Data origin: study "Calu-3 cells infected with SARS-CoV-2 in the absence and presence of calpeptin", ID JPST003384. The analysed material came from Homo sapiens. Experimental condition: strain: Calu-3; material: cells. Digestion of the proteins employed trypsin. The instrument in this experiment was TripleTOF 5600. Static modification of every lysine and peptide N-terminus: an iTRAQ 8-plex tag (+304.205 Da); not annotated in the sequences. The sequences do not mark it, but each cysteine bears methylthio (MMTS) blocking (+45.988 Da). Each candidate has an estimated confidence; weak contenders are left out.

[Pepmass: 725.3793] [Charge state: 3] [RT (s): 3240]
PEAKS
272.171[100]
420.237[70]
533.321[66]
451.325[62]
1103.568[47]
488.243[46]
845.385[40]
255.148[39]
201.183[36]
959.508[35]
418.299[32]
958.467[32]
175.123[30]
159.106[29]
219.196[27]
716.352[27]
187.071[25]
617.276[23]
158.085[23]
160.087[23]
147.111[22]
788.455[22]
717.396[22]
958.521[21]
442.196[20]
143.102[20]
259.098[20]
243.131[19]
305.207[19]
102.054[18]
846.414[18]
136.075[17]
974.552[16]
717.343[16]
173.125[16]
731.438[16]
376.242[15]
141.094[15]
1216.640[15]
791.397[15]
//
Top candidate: DLPSAGEEILEVESEPR
Estimated probability: 0.99
Modifications: only the fixed ones
Formula: C86[13C]7H152N23[15N]O35
Calculated mass: 2173.1057 Da
Precursor error: +4.8 ppm
Bonds covered: 11 of 16
From protein: Translation initiation factor IF-2, mitochondrial (MTIF2, P46199)
Location: 423-439
Species: Homo sapiens
Precursor neutral mass: 2173.116 Da
Order not shown by the fragments: P3-S4, G6-E8, S14-E15, P16-R17
Assignments:
| m/z | ion |
|---|---|
| 272.171 | y2 |
| 420.237 | b1 |
| 533.321 | b2 |
| 1103.568 | b8 |
| 488.243 | y4 |
| 845.385 | y7 |
| 255.148 | y2-NH3 |
| 958.467 | y8 |
| 716.352 | y6 |
| 187.071 | internal-GE |
| 617.276 | y5 |
| 788.455 | b5 |
| 717.396 | b4 |
| 243.131 | internal-EI |
| 102.054 | imm(E) |
| 1216.640 | b9 |